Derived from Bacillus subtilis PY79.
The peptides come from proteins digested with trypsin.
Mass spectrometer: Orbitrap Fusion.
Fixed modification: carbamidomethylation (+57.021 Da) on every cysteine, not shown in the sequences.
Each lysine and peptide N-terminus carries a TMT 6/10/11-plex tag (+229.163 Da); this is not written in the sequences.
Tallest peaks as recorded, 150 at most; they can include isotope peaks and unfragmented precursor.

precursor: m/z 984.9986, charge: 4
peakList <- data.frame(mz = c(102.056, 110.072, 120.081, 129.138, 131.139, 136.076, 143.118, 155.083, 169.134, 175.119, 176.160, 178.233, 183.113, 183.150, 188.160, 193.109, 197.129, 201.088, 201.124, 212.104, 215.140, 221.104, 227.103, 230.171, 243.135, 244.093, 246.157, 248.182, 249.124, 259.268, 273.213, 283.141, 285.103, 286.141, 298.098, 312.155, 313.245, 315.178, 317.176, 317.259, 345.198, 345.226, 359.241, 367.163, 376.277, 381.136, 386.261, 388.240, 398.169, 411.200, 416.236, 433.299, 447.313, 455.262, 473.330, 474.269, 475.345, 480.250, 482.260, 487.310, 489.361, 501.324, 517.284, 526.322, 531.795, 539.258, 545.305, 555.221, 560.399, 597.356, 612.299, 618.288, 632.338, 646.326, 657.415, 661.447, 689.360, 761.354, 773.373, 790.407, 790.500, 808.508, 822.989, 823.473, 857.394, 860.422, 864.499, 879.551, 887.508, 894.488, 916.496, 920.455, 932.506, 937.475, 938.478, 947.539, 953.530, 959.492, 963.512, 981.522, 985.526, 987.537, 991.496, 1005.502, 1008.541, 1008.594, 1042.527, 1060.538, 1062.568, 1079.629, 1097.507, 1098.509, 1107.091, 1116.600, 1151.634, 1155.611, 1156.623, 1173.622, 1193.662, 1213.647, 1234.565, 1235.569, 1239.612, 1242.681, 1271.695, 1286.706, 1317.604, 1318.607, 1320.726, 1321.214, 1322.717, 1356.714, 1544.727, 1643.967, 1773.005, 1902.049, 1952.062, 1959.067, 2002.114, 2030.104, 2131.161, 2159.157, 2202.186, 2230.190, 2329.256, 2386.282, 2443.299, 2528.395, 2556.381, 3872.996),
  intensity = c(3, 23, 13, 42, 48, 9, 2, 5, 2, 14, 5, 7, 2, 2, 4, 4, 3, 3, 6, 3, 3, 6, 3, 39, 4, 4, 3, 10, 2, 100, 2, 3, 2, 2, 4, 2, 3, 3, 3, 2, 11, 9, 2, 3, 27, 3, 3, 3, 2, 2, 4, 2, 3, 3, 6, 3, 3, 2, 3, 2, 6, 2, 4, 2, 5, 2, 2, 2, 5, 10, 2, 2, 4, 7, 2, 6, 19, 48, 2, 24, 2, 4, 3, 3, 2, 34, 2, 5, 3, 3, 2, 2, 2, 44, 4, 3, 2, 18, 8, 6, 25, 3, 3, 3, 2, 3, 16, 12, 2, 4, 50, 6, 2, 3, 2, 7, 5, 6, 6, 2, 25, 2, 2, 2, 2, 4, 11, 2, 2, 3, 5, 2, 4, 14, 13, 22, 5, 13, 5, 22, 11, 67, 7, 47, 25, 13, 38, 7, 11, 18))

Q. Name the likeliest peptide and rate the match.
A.
* DATEDVVTILKEEGAEAVGGIM(ox)HCFTGSAEVAR 99%

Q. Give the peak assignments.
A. [(175.119, "y1"), (246.157, "y2"), (345.226, "y3"), (474.269, "y4"), (545.305, "y5"), (632.338, "y6"), (689.360, "y7"), (790.407, "y8"), (937.475, "y9"), (1097.507, "y10"), (1234.565, "y11"), (345.198, "b1"), (416.236, "b2"), (517.284, "b3"), (646.326, "b4"), (761.354, "b5"), (860.422, "b6"), (959.492, "b7"), (1060.538, "b8"), (1173.622, "b9"), (1286.706, "b10"), (1643.967, "b11"), (1773.005, "b12"), (1902.049, "b13"), (1959.067, "b14"), (2030.104, "b15"), (2159.157, "b16"), (2230.190, "b17"), (2329.256, "b18"), (2386.282, "b19"), (2443.299, "b20"), (2556.381, "b21"), (920.455, "y9-NH3"), (1317.604, "y12-CH4SO"), (1544.727, "y15-CH4SO"), (1042.527, "b8-H2O"), (1155.611, "b9-H2O"), (1107.091, "b17-NH3(2+)"), (1213.647, "b20-NH3(2+)"), (388.240, "a2"), (2002.114, "a15"), (2131.161, "a16"), (2202.186, "a17"), (2528.395, "a21"), (183.113, "internal VT-H2O"), (197.129, "internal TI-H2O"), (201.088, "internal AE"), (201.124, "internal VT"), (215.140, "internal TI"), (249.124, "internal FT"), (285.103, "internal M(ox)H"), (298.098, "internal HC"), (487.310, "internal KE"), (102.056, "imm E"), (110.072, "imm H"), (120.081, "imm F"), (230.171, "tag ion"), (129.138, "reporter"), (131.139, "reporter"), (938.478, "y9 M+1"), (1098.509, "y10 M+1"), (1156.623, "b9-H2O M+1"), (1235.569, "y11 M+1"), (1318.607, "y12-CH4SO M+1")]

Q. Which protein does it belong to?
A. Uncharacterized metal-dependent hydrolase YabD (yabD, P37545), residues 131 to 163.

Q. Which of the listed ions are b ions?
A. b1, b2, b3, b4, b5, b6, b7, b8, b9, b10, b11, b12, b13, b14, b15, b16, b17, b18, b19, b20 and b21.

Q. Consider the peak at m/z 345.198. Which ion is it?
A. The peak at m/z 345.198 comes from b1, that is, the first residue (D), charge 1+.

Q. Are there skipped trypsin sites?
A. 1: after K11.